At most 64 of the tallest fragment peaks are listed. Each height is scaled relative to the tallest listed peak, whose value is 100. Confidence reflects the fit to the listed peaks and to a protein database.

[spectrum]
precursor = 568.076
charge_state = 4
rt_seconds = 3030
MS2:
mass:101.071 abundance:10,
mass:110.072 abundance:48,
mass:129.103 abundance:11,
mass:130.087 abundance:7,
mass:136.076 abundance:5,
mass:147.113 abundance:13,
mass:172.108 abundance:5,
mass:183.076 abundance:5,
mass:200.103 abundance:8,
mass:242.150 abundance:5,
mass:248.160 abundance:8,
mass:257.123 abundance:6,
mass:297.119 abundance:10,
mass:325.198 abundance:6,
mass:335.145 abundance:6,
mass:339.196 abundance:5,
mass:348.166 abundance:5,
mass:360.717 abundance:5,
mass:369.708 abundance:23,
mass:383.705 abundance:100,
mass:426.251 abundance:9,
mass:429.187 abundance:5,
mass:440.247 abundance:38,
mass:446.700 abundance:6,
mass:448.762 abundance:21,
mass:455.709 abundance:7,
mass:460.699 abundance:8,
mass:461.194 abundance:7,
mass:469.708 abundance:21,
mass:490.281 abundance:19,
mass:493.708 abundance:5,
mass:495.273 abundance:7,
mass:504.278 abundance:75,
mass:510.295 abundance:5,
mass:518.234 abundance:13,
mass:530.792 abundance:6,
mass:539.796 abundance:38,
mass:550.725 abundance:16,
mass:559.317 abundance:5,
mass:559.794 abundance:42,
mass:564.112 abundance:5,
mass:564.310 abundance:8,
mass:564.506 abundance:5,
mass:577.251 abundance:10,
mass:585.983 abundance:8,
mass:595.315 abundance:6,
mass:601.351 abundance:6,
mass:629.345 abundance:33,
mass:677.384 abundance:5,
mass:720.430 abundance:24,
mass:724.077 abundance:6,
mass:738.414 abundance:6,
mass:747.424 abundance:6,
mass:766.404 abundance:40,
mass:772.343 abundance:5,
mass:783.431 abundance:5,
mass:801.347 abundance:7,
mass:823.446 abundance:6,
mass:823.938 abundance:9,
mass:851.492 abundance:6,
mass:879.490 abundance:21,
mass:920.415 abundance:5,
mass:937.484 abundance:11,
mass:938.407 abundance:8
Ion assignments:
* 110.07 = immonium H
* 147.11 = y1
* 129.10 = a2
* 101.07 = immonium Q
* 823.94 = b15²⁺
* 130.09 = y1-NH3
* 724.08 = y19³⁺
* 595.32 = b16³⁺
* 747.42 = y13²⁺
* 339.20 = b6²⁺
* 677.38 = b6
Peptide matches:
1) VGHRQVVNMIRQGGNHLILK (strong)
Theoretical neutral mass: 2268.2750 Da
Explained intensity: 14%
Backbone bonds with an ion: 6 of 19
From protein: SH3 and multiple ankyrin repeat domains protein 2 (Shank2, Q80Z38)
Position in protein: 317-336
Organism: Mus musculus
Observed mass: 2268.275 Da

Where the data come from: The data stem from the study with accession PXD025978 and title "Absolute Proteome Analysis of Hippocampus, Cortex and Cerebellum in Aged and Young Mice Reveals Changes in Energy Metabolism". The material is from Mus musculus. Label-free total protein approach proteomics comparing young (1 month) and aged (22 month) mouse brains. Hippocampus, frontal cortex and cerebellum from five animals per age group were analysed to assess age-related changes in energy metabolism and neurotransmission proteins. Enzymatic digestion was performed using trypsin. Instrument used: Q Exactive HF. Fragmentation used: HCD.